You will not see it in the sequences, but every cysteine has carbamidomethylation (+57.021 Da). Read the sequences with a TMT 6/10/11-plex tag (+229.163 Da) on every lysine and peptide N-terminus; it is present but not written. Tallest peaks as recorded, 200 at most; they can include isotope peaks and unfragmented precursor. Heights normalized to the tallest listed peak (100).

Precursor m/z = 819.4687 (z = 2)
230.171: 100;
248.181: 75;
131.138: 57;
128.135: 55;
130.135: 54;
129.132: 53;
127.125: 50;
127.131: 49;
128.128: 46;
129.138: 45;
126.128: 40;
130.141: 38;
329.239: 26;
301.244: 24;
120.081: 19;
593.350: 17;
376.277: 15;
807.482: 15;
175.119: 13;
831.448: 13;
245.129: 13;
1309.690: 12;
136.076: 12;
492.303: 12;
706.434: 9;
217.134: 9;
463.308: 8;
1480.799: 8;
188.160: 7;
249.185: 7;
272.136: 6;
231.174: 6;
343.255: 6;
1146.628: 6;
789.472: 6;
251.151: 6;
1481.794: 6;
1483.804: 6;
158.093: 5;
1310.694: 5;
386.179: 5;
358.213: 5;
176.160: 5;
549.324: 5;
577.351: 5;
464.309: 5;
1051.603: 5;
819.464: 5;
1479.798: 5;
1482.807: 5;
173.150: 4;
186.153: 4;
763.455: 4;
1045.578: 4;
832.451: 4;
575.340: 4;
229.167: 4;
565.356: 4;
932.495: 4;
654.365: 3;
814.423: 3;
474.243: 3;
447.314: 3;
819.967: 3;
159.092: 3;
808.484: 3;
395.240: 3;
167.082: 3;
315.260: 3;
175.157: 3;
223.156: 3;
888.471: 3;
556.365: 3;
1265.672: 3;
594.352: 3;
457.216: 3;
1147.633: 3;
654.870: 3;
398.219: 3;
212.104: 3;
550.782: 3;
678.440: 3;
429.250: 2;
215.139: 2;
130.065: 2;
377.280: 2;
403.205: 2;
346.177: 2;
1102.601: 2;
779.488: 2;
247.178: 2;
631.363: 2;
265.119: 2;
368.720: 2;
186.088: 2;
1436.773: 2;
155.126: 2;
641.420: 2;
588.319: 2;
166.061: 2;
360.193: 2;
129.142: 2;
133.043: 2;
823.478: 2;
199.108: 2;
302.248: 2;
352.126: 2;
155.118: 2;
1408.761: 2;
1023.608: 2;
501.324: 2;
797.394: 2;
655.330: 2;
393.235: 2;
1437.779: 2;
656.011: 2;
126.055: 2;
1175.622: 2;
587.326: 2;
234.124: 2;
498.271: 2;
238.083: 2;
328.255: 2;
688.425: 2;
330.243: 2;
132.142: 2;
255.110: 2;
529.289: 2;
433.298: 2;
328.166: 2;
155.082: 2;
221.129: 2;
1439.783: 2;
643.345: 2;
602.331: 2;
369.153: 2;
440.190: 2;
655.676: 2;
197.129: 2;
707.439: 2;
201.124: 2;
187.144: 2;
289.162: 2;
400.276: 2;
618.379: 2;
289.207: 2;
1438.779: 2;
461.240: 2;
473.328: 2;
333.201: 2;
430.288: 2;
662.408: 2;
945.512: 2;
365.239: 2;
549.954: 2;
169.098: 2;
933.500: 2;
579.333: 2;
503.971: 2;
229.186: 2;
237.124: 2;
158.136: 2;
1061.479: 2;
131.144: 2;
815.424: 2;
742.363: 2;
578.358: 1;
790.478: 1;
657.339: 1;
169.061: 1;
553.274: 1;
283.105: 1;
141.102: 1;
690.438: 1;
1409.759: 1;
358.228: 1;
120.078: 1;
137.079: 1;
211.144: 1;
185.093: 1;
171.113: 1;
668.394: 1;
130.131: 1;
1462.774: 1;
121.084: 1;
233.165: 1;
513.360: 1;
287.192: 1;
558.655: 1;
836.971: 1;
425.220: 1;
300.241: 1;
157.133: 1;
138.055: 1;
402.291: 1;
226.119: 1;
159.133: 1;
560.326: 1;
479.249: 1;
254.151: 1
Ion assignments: 175.119 is y1, 289.162 is y2, 403.205 is y3, 474.243 is y4, 587.326 is y5, 831.448 is y7, 932.495 is y8, 1045.578 is y9, 1146.628 is y10, 1309.690 is y11, 329.239 is b1, 492.303 is b2, 593.350 is b3, 706.434 is b4, 807.482 is b5, 1051.603 is b7, 158.093 is y1-NH3, 272.136 is y2-NH3, 386.179 is y3-NH3, 457.216 is y4-NH3, 814.423 is y7-NH3, 575.340 is b3-H2O, 688.425 is b4-H2O, 789.472 is b5-H2O, 301.244 is a1, 565.356 is a3, 678.440 is a4, 779.488 is a5, 1023.608 is a7, 819.464 is parent^2, 328.166 is int TPF-H2O, 346.177 is int TPF, 358.213 is int PFL, 429.250 is int PFLA, 479.249 is int YTLT, 657.339 is int PFLANN, 120.081 is Imm-F, 136.076 is Imm-Y, 230.171 is whole tag, 126.128 is tag reporter, 127.125 is tag reporter, 127.131 is tag reporter, 128.128 is tag reporter, 128.135 is tag reporter, 129.132 is tag reporter, 129.138 is tag reporter, 129.142 is tag reporter, 130.131 is tag reporter, 130.135 is tag reporter, 130.141 is tag reporter, 131.138 is tag reporter, 131.144 is tag reporter, 121.084 is Imm-F M+1, 132.142 is tag reporter M+1, 137.079 is Imm-Y M+1, 231.174 is whole tag M+1, 302.248 is a1 M+1, 330.243 is b1 M+1, 594.352 is b3 M+1, 707.439 is b4 M+1, 790.478 is b5-H2O M+1, 808.484 is b5 M+1, 815.424 is y7-NH3 M+1, 819.967 is parent^2 M+1, 832.451 is y7 M+1, 933.500 is y8 M+1, 1147.633 is y10 M+1, 1310.694 is y11 M+1
Possible peptides:
  VYTLTPFLANNR, 0.99
Formula: C73[13C]4H121N18[15N]O20
Matched intensity: 68%
Backbone bonds with an ion: 10 of 11
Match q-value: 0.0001
Precursor neutral mass: 1636.923 Da
Residues the ladder does not order: P6-F7

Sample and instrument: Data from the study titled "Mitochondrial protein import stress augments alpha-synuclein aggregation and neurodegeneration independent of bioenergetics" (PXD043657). Organism of origin: Mus musculus. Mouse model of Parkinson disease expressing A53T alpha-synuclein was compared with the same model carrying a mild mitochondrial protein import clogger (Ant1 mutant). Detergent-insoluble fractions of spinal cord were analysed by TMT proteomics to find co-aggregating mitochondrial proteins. Cleavage enzyme: trypsin. Mass spectrometer used: Orbitrap Fusion Lumos.